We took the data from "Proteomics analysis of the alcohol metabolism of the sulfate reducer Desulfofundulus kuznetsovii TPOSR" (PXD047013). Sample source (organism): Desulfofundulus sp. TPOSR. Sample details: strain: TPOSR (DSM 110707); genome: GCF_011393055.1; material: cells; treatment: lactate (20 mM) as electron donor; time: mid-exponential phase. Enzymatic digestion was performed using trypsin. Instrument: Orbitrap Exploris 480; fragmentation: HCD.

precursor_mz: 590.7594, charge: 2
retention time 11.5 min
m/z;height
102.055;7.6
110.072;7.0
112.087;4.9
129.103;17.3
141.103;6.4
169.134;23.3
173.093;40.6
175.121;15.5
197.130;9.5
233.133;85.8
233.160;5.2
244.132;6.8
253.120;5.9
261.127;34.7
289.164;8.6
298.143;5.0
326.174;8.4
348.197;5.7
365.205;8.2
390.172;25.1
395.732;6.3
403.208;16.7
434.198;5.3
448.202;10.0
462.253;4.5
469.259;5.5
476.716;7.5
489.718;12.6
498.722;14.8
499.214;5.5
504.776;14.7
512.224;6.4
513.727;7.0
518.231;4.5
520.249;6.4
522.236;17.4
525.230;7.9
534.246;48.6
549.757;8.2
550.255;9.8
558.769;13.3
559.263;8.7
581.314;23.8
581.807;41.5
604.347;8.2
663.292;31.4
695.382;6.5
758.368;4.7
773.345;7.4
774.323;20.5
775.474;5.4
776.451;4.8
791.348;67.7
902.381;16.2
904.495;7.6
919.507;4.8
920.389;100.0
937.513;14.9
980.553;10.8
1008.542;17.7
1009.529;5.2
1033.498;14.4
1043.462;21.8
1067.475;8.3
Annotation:
* 102.055 = imm(E)
* 112.087 = imm(R-NH3)
* 175.121 = y1
* 197.130 = b2-CH4SO
* 233.133 = a2
* 261.127 = b2
* 289.164 = y2
* 326.174 = b3-CH4SO
* 390.172 = b3
* 403.208 = y3
* 518.231 = b4
* 534.246 = y4
* 663.292 = y5
* 773.345 = y6-H2O
* 774.323 = y6-NH3
* 791.348 = y6
* 902.381 = y7-H2O
* 920.389 = y7
What it could be:
1. M(+15.99)LEQEMNNR (0.99)
Elemental formula: C45H77N15O18S2; Calculated monoisotopic mass: 1179.5012 Da; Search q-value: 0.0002; Measured neutral mass: 1179.504 Da; Stretches of unproven order: M1-L2